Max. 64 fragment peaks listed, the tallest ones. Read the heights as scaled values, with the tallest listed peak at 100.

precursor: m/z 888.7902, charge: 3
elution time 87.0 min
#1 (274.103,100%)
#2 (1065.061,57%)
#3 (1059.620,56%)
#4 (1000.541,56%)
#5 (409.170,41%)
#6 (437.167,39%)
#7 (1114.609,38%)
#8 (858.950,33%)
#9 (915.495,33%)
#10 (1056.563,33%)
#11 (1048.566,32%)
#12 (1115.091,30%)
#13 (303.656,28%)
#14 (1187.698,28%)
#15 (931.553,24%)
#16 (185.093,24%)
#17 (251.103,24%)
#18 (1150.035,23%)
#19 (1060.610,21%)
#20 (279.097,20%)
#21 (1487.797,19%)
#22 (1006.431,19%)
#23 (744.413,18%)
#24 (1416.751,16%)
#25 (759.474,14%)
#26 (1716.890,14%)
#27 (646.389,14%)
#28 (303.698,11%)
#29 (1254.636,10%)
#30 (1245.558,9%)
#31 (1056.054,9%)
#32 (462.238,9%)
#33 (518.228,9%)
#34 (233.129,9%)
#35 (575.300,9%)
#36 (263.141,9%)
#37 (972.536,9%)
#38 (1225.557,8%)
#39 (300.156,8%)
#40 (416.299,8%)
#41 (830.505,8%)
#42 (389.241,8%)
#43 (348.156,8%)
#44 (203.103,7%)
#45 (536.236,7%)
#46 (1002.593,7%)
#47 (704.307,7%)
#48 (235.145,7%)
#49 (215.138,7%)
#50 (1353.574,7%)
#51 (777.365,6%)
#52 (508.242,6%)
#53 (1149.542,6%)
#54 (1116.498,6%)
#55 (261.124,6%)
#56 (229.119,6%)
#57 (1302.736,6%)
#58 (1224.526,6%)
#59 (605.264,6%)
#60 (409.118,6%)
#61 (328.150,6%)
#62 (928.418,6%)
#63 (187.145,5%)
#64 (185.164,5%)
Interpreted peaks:
ion	m/z
y3 +IKR	416.299
y5 +TE	646.389
y6 +L	759.474
y7 +A	830.505
y8 +T	931.553
y9 +A	1002.593
y10 +G	1059.620
y11 +K	1187.698
y12 +D	1302.736
y14 +AN	1487.797
y14++	744.413
y16 +ND	1716.890
y16++	858.950
y17++ +I	915.495
y19++ +GL	1000.541
y20++ +E	1065.061
y21++ +V	1114.609
b3 +SAD	274.103
b4 +Y	437.167
b5 +V	536.236
y20-H2O++	1056.054
y20-NH3++	1056.563
b5-H2O	518.228
a4	409.170
a5	508.242
internal LT-CO	187.145
internal LT	215.138
internal VE	229.119
internal YV-CO	235.145
internal DY-CO	251.103
internal YV	263.141
internal DY	279.097
internal EGL	300.156
Assignment: SADYVEGLINDANDKGATALTEIKR
Confidence in the match: secure, 99%
Backbone bonds with an ion: 16 of 24; Source protein: NADP-dependent glyceraldehyde-3-phosphate dehydrogenase (IGS65_004625, A0AAX1K4Y0); Organism: Streptococcus mutans; Observed mass: 2663.349 Da

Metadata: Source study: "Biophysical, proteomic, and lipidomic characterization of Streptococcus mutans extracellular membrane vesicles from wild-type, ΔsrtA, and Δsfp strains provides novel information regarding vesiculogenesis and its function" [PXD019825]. The sample is from Streptococcus mutans serotype C. Experimental condition: material: cytoplasmic membrane; medium: Terleckyj defined medium; genotype: wild type. Proteolysis: trypsin. Mass spectrometer used: Q Exactive HF.